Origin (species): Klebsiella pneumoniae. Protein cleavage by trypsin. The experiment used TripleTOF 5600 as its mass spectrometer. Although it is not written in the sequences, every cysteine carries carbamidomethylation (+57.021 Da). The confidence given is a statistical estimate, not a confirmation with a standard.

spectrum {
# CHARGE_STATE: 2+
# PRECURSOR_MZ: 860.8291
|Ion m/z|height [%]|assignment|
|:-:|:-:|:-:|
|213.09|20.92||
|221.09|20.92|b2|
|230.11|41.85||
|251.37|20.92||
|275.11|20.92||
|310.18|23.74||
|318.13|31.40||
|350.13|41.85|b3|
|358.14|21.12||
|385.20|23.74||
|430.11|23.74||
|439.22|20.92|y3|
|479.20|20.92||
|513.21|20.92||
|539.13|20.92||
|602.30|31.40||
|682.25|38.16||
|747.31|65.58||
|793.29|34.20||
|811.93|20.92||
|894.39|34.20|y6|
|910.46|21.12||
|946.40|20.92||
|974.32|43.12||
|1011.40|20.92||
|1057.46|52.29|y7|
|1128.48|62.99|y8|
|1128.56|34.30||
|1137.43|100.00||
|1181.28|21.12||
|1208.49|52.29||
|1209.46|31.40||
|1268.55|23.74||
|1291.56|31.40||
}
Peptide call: YGEY(+79.97)AYYEYEYK
Match confidence: leaning, 70%
Alternative assignments: Y(+79.97)GEYAYYEYEYK - doubtful, 15%; YGEYAY(+79.97)YEYEYK - doubtful, 10%; YGEYAYYEY(+79.97)EYK - doubtful, 10%
Too few site-determining ions to place the modification firmly.
Observed mass: 1719.644 Da